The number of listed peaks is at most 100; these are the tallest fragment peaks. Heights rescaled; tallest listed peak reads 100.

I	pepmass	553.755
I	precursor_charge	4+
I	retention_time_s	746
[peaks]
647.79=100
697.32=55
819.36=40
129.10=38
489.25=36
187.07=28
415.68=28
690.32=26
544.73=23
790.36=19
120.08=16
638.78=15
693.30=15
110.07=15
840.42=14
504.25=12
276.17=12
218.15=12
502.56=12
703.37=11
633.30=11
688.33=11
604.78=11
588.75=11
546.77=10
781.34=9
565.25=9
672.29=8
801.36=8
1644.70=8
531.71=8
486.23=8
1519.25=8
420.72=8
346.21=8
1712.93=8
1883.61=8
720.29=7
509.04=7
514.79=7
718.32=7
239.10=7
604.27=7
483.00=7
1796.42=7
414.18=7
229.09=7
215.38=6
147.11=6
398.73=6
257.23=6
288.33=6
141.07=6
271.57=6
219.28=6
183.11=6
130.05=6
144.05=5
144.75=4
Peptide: FKGGGGEGEVSDDHHQTQQAK
Match confidence: confident, 99%
Other contenders: none
Modifications: none
Formula: C91H138N30O35
Share of listed intensity explained: 64%
Backbone bonds with an ion: 14 of 20
Neutral mass: 2210.991 Da
Fragment annotation: {"110.07": "imm H", "120.08": "imm F", "129.10": "y1-H2O", "147.11": "y1", "187.07": "int. GE", "218.15": "y2", "229.09": "int. GGGG", "276.17": "b2", "346.21": "y3", "420.72": "y7 2+", "486.23": "int. QTQQ", "489.25": "y8 2+", "504.25": "b6", "546.77": "y9 2+", "604.27": "y10 2+", "633.30": "b7", "638.78": "y11-H2O 2+", "647.79": "y11 2+", "688.33": "y12-H2O 2+", "690.32": "b8", "697.32": "y12 2+", "703.37": "y6", "790.36": "y14 2+", "819.36": "b9", "840.42": "y7"}

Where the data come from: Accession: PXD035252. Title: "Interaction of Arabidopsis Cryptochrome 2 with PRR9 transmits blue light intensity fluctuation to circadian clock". Source species: Arabidopsis thaliana. Recorded for this sample: genotype: PRR9:PRR9-GFP transgenic; material: seedlings; treatment: blue light 40 µmol m-2 s-1; time: 5 h blue light from ZT0 (ZT5); medium: MS medium with 3% sucrose; extract: GFP-Trap immunoprecipitation of PRR9-GFP, on-bead trypsin digest. The protease here was trypsin. Instrument = Orbitrap Fusion Lumos; fragmentation = HCD.